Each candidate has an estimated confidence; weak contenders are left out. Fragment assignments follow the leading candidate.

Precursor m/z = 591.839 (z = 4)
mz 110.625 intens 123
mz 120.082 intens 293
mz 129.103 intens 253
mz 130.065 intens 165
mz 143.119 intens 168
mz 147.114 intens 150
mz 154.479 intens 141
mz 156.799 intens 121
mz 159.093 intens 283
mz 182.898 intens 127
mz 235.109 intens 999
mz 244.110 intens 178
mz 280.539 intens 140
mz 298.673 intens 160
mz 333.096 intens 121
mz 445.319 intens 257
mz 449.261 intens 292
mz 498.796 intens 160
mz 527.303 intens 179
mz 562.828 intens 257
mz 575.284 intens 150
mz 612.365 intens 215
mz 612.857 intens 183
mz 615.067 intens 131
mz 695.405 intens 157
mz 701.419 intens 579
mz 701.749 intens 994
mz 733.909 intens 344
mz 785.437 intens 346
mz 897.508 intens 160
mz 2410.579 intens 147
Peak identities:
* 147.114 = y1 +K
* 445.319 = y4 +LGK
* 897.508 = y8
* 449.261 = y8²⁺
* 498.796 = y9²⁺ +V
* 527.303 = y10²⁺ +G
* 562.828 = y11²⁺ +A
* 612.365 = y12²⁺ +V
* 733.909 = y14²⁺ +GW
* 701.419 = y20³⁺
* 575.284 = b5
* 785.437 = b7 +PL
* 129.103 = y1-H2O
* 235.109 = a2
* 244.110 = int(GW)
* 120.082 = imm F
* 159.093 = imm W
* 701.749 = y20³⁺ isotope
Rank 1: DFGVRPLIGWVAGVHLSDLGKK
Confidence: 0.99
PTMs: none
Molecular formula: C110H174N30O28
Explained intensity: 76%
Bond coverage: 11 of 21
Residues whose order the peaks leave open: D1-F2, G3-R5, P6-L7, G9-W10, H15-D18, L19-K21

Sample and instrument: Sample details: material: cells; genotype: wild type; treatment: electron donor: methanol; dose: 20 mM; medium: sulfate basal medium with cobalt and vitamin B12; time: mid-exponential phase. Digested with trypsin. Tandem mass spectra were obtained on Orbitrap Exploris 480 by means of HCD fragmentation.